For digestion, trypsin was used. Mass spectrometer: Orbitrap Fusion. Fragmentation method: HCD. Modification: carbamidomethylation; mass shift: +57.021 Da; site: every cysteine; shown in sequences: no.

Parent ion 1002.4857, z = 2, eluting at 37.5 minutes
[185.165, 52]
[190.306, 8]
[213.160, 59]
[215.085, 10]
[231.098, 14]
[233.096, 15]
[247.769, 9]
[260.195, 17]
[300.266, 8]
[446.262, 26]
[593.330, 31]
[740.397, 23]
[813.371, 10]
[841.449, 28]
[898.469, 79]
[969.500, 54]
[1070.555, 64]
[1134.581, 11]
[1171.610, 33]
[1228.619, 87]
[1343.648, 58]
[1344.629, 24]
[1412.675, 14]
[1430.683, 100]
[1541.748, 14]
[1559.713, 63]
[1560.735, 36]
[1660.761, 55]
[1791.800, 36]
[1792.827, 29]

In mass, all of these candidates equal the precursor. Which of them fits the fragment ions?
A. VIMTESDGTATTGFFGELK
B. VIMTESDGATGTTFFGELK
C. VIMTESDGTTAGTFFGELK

VIMTESDGTTAGTFFGELK, candidate C.

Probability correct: 99%
Fragment annotation: a2+ (185.165), b2+ (213.160), int(MT-H2O) (215.085), int(TE) (231.098), int(MT) (233.096), y2+ (260.195), y4+ (446.262), y5+ (593.330), y6+ (740.397), y7+ (841.449), y8+ (898.469), y9+ (969.500), y10+ (1070.555), y11+ (1171.610), y12+ (1228.619), y13+ (1343.648), y14-H2O+ (1412.675), y14+ (1430.683), y15+ (1559.713), y16+ (1660.761), y17+ (1791.800)